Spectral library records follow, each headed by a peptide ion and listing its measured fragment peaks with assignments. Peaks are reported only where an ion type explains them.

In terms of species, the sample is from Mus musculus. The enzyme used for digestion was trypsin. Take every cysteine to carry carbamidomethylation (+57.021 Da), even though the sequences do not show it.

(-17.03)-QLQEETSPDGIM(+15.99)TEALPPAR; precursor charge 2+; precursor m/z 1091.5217
101.071	34	imm(Q)
175.119	61	y(1)
241.082	65	internal EE-H2O
258.108	80	internal QE
259.091	58	internal EE
343.208	40	y(3)
353.182	200	b(3)
387.152	34	internal QEE
422.251	29	y(4)-H2O
423.234	47	y(4)-NH3
440.261	999	y(4)
482.224	147	b(4)
530.225	28	internal PDGIM(+15.99)
553.346	60	y(5)
611.268	57	b(5)
624.383	58	y(6)
692.346	37	y(13)++
692.849	39	y(13)++ isotope
694.305	60	b(6)-H2O
712.314	37	b(6)
781.335	73	b(7)-H2O
854.470	28	y(8)
937.506	55	y(9)-CH4SO
1001.508	49	y(9)
1107.613	41	y(11)-CH4SO
1171.608	39	y(11)
1319.696	136	y(13)-CH4SO
1383.697	161	y(13)
1406.732	36	y(14)-CH4SO
1507.766	30	y(15)-CH4SO
P(correct): 99%

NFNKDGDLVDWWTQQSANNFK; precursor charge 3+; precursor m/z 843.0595
120.081	159	imm(F)
129.102	143	y(1)-H2O
130.086	66	y(1)-NH3
147.113	119	y(1)
159.078	61	internal SA
159.091	999	imm(W)
230.113	72	internal TQ
234.123	145	a(2)
262.118	112	b(2)
294.181	93	y(2)
408.223	104	y(3)
522.267	117	y(4)
593.302	124	y(5)
680.335	283	y(6)
808.397	212	y(7)
904.413	96	b(8)
919.430	104	y(8)-NH3
936.450	146	y(8)
1003.480	91	b(9)
1020.479	82	y(9)-NH3
1037.500	374	y(9)
1118.512	272	b(10)
1223.572	97	y(10)
1304.590	80	b(11)
P(correct): 99%

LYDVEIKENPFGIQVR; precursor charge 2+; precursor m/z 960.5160
120.081	159	imm(F)
136.076	590	imm(Y)
175.119	344	y(1)
187.107	168	internal DV-CO
215.102	106	internal DV
229.117	165	internal VE
249.160	348	a(2)
277.154	221	b(2)
279.097	168	internal YD
344.146	306	internal DVE
392.181	950	b(3)
402.245	153	y(3)
457.229	225	internal DVEI
463.255	216	a(4)
491.250	171	b(4)
507.207	178	internal YDVE
572.349	187	y(5)
592.294	136	a(5)
594.327	168	y(10)++
620.291	395	b(5)
733.374	132	b(6)
764.925	118	y(13)++
765.423	180	y(13)++ isotope
816.472	923	y(7)
822.437	107	y(14)++
930.517	751	y(8)
951.995	114	prec-NH3++
990.510	138	b(8)
1059.556	928	y(9)
1104.548	148	b(9)
1187.652	999	y(10)
1300.743	459	y(11)
1429.781	366	y(12)
P(correct): 99%